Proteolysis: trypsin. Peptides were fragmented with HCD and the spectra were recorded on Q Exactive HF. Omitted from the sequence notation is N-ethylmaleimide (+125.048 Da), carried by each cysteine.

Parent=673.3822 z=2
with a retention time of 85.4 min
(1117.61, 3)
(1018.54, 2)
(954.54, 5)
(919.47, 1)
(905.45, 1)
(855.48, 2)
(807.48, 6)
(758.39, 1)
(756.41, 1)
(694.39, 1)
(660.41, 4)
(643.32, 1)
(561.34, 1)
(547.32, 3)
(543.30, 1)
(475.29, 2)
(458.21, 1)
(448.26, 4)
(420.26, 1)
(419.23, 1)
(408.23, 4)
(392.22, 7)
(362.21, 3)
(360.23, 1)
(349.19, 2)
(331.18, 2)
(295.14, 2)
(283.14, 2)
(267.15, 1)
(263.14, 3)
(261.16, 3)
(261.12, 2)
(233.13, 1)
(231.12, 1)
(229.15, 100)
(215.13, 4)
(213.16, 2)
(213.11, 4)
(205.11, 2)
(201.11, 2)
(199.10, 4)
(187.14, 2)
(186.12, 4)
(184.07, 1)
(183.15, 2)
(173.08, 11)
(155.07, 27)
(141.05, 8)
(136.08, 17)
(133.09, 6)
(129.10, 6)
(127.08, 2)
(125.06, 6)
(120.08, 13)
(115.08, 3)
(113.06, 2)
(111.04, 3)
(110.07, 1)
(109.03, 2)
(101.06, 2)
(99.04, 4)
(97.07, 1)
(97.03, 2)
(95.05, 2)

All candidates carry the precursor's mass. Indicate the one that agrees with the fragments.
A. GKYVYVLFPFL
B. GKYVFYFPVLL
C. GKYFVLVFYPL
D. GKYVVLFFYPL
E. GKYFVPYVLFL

The answer is D, GKYVVLFFYPL.

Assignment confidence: almost certain, 99%
Peak identities: 229.15 (y2), 136.08 (Imm-Y), 120.08 (Imm-F), 392.22 (y3), 807.48 (b7), 954.54 (b8), 448.26 (b4), 408.23 (internal LFF), 186.12 (b2), 660.41 (b6), 261.16 (internal LF), 547.32 (b5), 1117.61 (b9), 263.14 (internal YV), 362.21 (internal YVV), 349.19 (b3), 331.18 (b3-18), 295.14 (internal FF), 261.12 (internal YP), 475.29 (internal YVVL), 213.16 (internal VL), 360.23 (internal VLF), 458.21 (internal FFY), 420.26 (a4), 233.13 (internal YP-28), 267.15 (internal FF-28)